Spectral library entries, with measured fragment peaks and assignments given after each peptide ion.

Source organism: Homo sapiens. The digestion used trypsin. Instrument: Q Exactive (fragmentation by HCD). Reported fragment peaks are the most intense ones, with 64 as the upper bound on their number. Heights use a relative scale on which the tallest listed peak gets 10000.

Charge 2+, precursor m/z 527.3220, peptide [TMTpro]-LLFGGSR
- 102.055: 1380
- 110.072: 583
- 112.087: 1843 <imm(R-NH3)>
- 113.071: 601
- 115.087: 1216
- 116.071: 972
- 120.081: 4175 <imm(F)>
- 136.075: 850
- 158.092: 3151 <y1-NH3>
- 162.091: 2566
- 175.119: 5193 <y1>
- 229.167: 715
- 230.171: 1471
- 232.177: 656
- 233.164: 648
- 233.180: 905
- 235.188: 703
- 245.124: 1479 <y2-NH3>
- 257.162: 559
- 259.107: 677
- 261.159: 678
- 262.119: 536 <int FGG>
- 262.151: 654 <y2>
- 263.183: 546
- 276.134: 575
- 287.102: 1796
- 302.145: 995 <y3-NH3>
- 304.129: 4395
- 305.214: 2199 <whole tag>
- 332.123: 1151
- 341.156: 554
- 342.251: 773
- 348.272: 934
- 349.269: 619
- 359.167: 1825 <y4-NH3>
- 362.235: 859
- 376.193: 1402 <y4>
- 390.303: 1705 <a1>
- 418.298: 4196 <b1>
- 451.320: 1187
- 468.314: 1852
- 506.235: 2277 <y5-NH3>
- 508.342: 1363
- 518.316: 685 <parent-H2O++>
- 523.262: 1373 <y5>
- 531.382: 3524 <b2>
- 548.314: 714
- 619.319: 847 <y6-NH3>
- 623.367: 1252
- 636.346: 1727 <y6>
- 677.357: 755
- 678.361: 1142
- 678.449: 719 <b3>
- 749.429: 559
- 792.492: 536 <b5>
- 824.475: 614
- 864.419: 852
- 875.476: 2129
- 881.496: 2315
- 892.501: 8716
- 893.501: 10000
- 897.516: 1605
- 898.520: 8771
- 922.499: 541
Conf.: firm

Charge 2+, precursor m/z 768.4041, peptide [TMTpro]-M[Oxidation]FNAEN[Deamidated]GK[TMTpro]
- 110.071: 859
- 120.081: 523 <imm(F)>
- 136.076: 560
- 173.150: 823
- 175.119: 1061
- 179.170: 845
- 230.170: 4462
- 232.177: 1670
- 233.180: 3193
- 276.216: 1353
- 277.220: 2070
- 305.214: 4265 <whole tag>
- 360.257: 1444
- 362.236: 659
- 376.288: 623
- 388.251: 3838
- 388.288: 1393
- 390.303: 473
- 418.299: 615
- 451.320: 1834 <y1>
- 452.250: 2797 <b1>
- 481.309: 5030
- 507.326: 1056
- 508.341: 10000 <y2>
- 535.320: 1158 <b2-CH4SO>
- 595.353: 785
- 621.369: 683
- 623.369: 3116 <y3>
- 649.362: 3385 <b3-CH4SO>
- 692.403: 707
- 700.888: 948
- 713.362: 718 <b3>
- 720.400: 1872 <b4-CH4SO>
- 727.892: 631
- 735.908: 755
- 736.405: 7637 <parent-CH4SO++>
- 748.416: 879
- 752.411: 1815 <y4>
- 821.446: 541
- 823.448: 1968 <y5>
- 849.442: 2342 <b5-CH4SO>
- 877.459: 2607
- 920.458: 484 <y6-NH3>
- 937.490: 1172 <y6>
- 964.469: 4387 <b6-CH4SO>
- 1021.491: 731 <b7-CH4SO>
- 1028.468: 723 <b6>
- 1039.502: 687
- 1082.533: 504
- 1084.562: 1459 <y7>
- 1167.599: 1196
- 1239.632: 669
- 1242.629: 446
- 1293.652: 1352
- 1299.668: 1321
- 1300.653: 472
- 1310.668: 3973
- 1311.668: 6027
- 1315.674: 446
- 1316.687: 4185
- 1317.687: 4591
- 1374.646: 529
- 1375.661: 928
- 1380.677: 662
Conf.: firm

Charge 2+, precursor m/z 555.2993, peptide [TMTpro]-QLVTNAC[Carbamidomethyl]
- 101.071: 202 <imm(Q)>
- 110.072: 1119
- 113.071: 195
- 116.017: 874
- 120.081: 682
- 136.076: 768
- 141.066: 451
- 144.011: 271
- 158.092: 773 <int NA-CO>
- 159.091: 331
- 161.542: 207
- 162.022: 2379
- 169.061: 300
- 171.077: 273
- 175.119: 1162
- 179.048: 8564 <y1>
- 183.113: 234 <int VT-H2O>
- 185.165: 193
- 186.087: 934 <int NA>
- 188.103: 202 <int TN-CO>
- 198.087: 205 <int TN-H2O>
- 199.071: 237
- 201.123: 412 <int VT>
- 216.098: 1488 <int TN>
- 217.140: 300
- 230.170: 582
- 232.177: 199
- 233.180: 312
- 242.113: 516
- 248.194: 229
- 250.085: 2306 <y2>
- 260.070: 391
- 269.124: 225 <int TNA-H2O>
- 270.108: 242
- 287.135: 1043 <int TNA>
- 305.214: 1370 <whole tag>
- 322.241: 428
- 323.224: 221
- 347.102: 378 <y3-NH3>
- 373.740: 408
- 388.287: 272
- 392.247: 264
- 405.278: 1392 <a1>
- 432.270: 662
- 433.273: 10000 <b1>
- 448.149: 272 <y4-NH3>
- 449.267: 382
- 451.320: 555
- 475.226: 260
- 506.290: 233
- 518.362: 1591 <a2>
- 522.321: 398
- 529.330: 261 <b2-NH3>
- 532.304: 427
- 545.354: 622
- 546.357: 9478 <b2>
- 550.315: 878
- 617.431: 825 <a3>
- 645.425: 3254 <b3>
- 663.398: 391
- 702.445: 218
- 728.463: 906 <b4-H2O>
- 746.473: 903 <b4>
- 860.515: 584 <b5>
Conf.: firm

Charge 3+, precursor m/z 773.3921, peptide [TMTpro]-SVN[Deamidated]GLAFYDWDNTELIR
- 102.055: 353 <imm(E)>
- 103.055: 706
- 116.071: 358
- 119.049: 423
- 120.081: 10000 <imm(F)>
- 136.076: 5322 <imm(Y)>
- 158.092: 414 <y1-NH3>
- 159.092: 2859 <imm(W)>
- 170.060: 351
- 175.119: 3364 <y1>
- 191.118: 649
- 199.181: 303
- 216.098: 462 <int NT>
- 230.170: 383
- 244.129: 370
- 251.102: 314 <int YD-CO>
- 271.176: 429 <y2-NH3>
- 272.124: 1072 <int VN[Deamidated]G>
- 272.171: 278
- 274.118: 548 <int DW-CO>
- 279.097: 333 <int YD>
- 283.144: 1135
- 288.203: 784 <y2>
- 302.113: 475 <int DW>
- 305.214: 640 <whole tag>
- 321.209: 314
- 344.182: 438 <int TEL>
- 374.236: 377
- 384.260: 279 <y3-NH3>
- 385.208: 1068 <int VN[Deamidated]GL>
- 392.246: 1813 <b1>
- 401.287: 1252 <y3>
- 426.166: 410 <int FYD>
- 451.320: 663
- 463.320: 289 <a2>
- 473.304: 352 <b2-H2O>
- 491.315: 1802 <b2>
- 508.342: 429
- 530.330: 624 <y4>
- 586.247: 313
- 606.342: 2686 <b3>
- 631.377: 677 <y5>
- 635.368: 564 <a4>
- 662.362: 395
- 663.364: 6172 <b4>
- 728.394: 569 <y6-NH3>
- 745.420: 3157 <y6>
- 748.452: 1401 <a5>
- 775.449: 279
- 776.447: 3887 <b5>
- 819.490: 763 <a6>
- 843.426: 361 <y7-NH3>
- 847.484: 4429 <b6>
- 860.446: 2191 <y7>
- 966.555: 274 <a7>
- 994.553: 825 <b7>
- 1029.503: 279 <y8-NH3>
- 1046.527: 2443 <y8>
- 1144.526: 305 <y9-NH3>
- 1161.553: 2325 <y9>
- 1272.648: 280 <b9>
- 1324.617: 1075 <y10>
- 1471.692: 281 <y11>
- 1472.692: 303 <y11 isotope>
Conf.: firm

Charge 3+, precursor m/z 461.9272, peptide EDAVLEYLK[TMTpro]
- 102.055: 965 <a1>
- 119.049: 815
- 136.076: 10000 <imm(Y)>
- 143.118: 459 <int AV-CO>
- 159.077: 128 <int DA-CO>
- 171.113: 384 <int AV>
- 181.061: 310
- 185.165: 413 <int VL-CO>
- 187.071: 373 <int DA>
- 199.071: 249
- 213.160: 449 <int VL>
- 215.139: 663 <int LE-CO>
- 217.082: 146 <a2>
- 227.066: 431 <b2-H2O>
- 230.170: 429
- 232.177: 188
- 233.180: 286
- 241.082: 158
- 243.134: 1400 <int LE>
- 245.077: 1221 <b2>
- 247.108: 331
- 249.160: 537
- 252.098: 176
- 265.118: 442 <int EY-CO>
- 270.108: 426
- 286.140: 709 <int DAV>
- 293.113: 214 <int EY>
- 298.103: 870 <b3-H2O>
- 305.214: 702 <whole tag>
- 316.114: 2198 <b3>
- 342.202: 145 <int VLE>
- 351.166: 467
- 356.109: 358
- 358.160: 241
- 363.118: 128
- 369.177: 1390
- 372.177: 131
- 374.119: 175
- 384.176: 129
- 387.187: 497 <a4>
- 388.289: 244
- 392.246: 144
- 397.172: 1134 <b4-H2O>
- 399.223: 139 <int DAVL>
- 406.198: 164 <int LEY>
- 408.141: 183
- 415.183: 770 <b4>
- 427.146: 240
- 429.198: 250
- 434.156: 256
- 445.157: 191
- 450.318: 459
- 451.320: 9102 <y1>
- 487.204: 121
- 491.315: 122
- 500.272: 131 <a5>
- 510.255: 233 <b5-H2O>
- 528.266: 197 <b5>
- 558.240: 157
- 564.404: 2061 <y2>
- 574.351: 149
- 592.363: 253
- 705.444: 187
- 727.466: 308 <y3>
Conf.: firm

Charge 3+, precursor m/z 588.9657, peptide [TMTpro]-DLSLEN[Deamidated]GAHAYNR
- 101.071: 494
- 102.055: 1892 <imm(E)>
- 110.072: 10000 <imm(H)>
- 112.087: 749 <imm(R-NH3)>
- 136.076: 963 <imm(Y)>
- 157.134: 760
- 158.092: 688 <y1-NH3>
- 159.113: 877
- 169.097: 2017
- 173.128: 519 <int LS-CO>
- 175.119: 3833 <y1>
- 181.108: 994 <int AH-CO>
- 185.128: 564
- 187.108: 614
- 201.123: 598 <int LS>
- 209.103: 2344 <int AH>
- 227.066: 730
- 230.170: 534
- 235.107: 458 <int AY>
- 240.134: 2649
- 248.113: 747
- 258.145: 812
- 266.124: 1357 <int GAH>
- 272.135: 1227 <y2-NH3>
- 289.161: 824 <y2>
- 305.214: 608 <whole tag>
- 330.664: 2712 <y5++>
- 381.151: 540 <int N[Deamidated]GAH>
- 394.693: 463 <y7++>
- 420.241: 4976 <b1>
- 435.198: 462 <y3-NH3>
- 451.319: 773
- 452.225: 2544 <y3>
- 505.329: 564 <a2>
- 506.236: 695 <y4-NH3>
- 523.262: 7080 <y4>
- 533.325: 3264 <b2>
- 576.290: 537
- 577.293: 800
- 592.362: 901 <a3>
- 602.346: 3445 <b3-H2O>
- 620.357: 7695 <b3>
- 643.293: 680 <y5-NH3>
- 660.320: 2769 <y5>
- 705.333: 742
- 705.447: 733 <a4>
- 706.333: 1603
- 715.429: 522 <b4-H2O>
- 731.355: 656 <y6>
- 733.440: 1952 <b4>
- 788.379: 4189 <y7>
- 804.399: 1444
- 805.402: 3047
- 862.486: 468 <b5>
- 903.405: 2184 <y8>
- 918.485: 932
- 977.512: 619 <b6>
- 989.522: 1202
- 1014.441: 540 <y9-H2O>
- 1032.448: 1556 <y9>
- 1034.536: 775 <b7>
- 1076.558: 1190
- 1145.536: 680 <y10>
- 1232.565: 757 <y11>
Conf.: firm